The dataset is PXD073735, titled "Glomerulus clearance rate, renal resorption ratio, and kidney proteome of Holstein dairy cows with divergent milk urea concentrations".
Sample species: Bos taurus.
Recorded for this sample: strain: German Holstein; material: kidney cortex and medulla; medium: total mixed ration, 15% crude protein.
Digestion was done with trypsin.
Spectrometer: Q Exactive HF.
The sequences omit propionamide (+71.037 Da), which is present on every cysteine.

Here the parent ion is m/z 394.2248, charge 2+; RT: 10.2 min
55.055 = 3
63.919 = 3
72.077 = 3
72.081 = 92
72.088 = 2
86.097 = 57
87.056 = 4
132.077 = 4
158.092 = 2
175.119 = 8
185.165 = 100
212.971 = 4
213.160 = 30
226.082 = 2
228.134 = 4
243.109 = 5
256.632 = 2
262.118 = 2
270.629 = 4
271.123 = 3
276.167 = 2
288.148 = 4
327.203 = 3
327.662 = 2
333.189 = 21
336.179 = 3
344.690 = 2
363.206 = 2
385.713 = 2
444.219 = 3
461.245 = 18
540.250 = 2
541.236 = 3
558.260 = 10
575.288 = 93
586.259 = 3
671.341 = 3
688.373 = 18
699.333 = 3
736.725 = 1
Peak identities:
imm(V) 72.081
imm(L/I) 86.097
imm(N) 87.056
y1-17 158.092
y1 175.119
a2 185.165
b2 213.160
internal LN 228.134
internal NQ 243.109
y2 276.167
y5(2+) 288.148
b3 327.203
y3 333.189
y6-17(2+) 336.179
y6(2+) 344.690
p-17(2+) 385.713
y4-17 444.219
y4 461.245
y5-17 558.260
y5 575.288
y6-17 671.341
y6 688.373
Top hit: VLNQGTR, 99%
Molecular formula: C32H58N12O11
Calculated mass: 786.4348 Da
Precursor error: +0.3 ppm
Explained intensity: 91%
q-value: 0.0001
Measured neutral mass: 786.435 Da
Order not fixed by the main ion series: none